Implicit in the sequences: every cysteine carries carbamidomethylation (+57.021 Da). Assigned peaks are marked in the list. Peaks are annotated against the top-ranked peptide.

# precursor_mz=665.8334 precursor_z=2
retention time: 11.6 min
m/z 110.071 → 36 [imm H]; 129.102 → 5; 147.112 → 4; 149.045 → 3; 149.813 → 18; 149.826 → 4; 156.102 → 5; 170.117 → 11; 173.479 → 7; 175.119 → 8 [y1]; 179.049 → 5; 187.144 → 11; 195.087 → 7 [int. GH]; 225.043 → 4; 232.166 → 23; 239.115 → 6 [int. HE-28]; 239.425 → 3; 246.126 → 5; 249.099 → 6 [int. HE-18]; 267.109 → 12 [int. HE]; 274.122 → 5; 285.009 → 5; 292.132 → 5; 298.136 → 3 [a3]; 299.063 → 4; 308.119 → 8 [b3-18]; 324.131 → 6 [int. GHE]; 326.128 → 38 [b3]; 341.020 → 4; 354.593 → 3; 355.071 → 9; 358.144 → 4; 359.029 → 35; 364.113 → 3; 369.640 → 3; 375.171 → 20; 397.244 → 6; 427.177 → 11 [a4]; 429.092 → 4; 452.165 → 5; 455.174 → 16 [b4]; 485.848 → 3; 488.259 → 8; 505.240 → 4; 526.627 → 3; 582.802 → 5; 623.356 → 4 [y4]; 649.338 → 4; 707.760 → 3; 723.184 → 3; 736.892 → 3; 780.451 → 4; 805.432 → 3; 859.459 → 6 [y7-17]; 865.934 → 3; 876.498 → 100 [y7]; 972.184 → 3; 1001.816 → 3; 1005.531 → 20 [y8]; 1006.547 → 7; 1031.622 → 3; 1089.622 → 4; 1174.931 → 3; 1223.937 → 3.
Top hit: MGHEPGVAK[hydroxyisobutyryl]YR - toss-up
Observed mass: 1329.652 Da

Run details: The sample is from Mus musculus. The study examines how lactate accumulating during the ischemia stage of ischemic stroke affects brain injury through protein lysine lactylation. Label-free proteome and lactylproteome profiling compared mouse ischemic cortex from sham mice, mice after 6 h ischemia, and mice after 1.5 h ischemia plus 24 h reperfusion, with three replicates per group. Protease: trypsin. Mass spectrometer: Q Exactive Plus. Fragmentation method: HCD.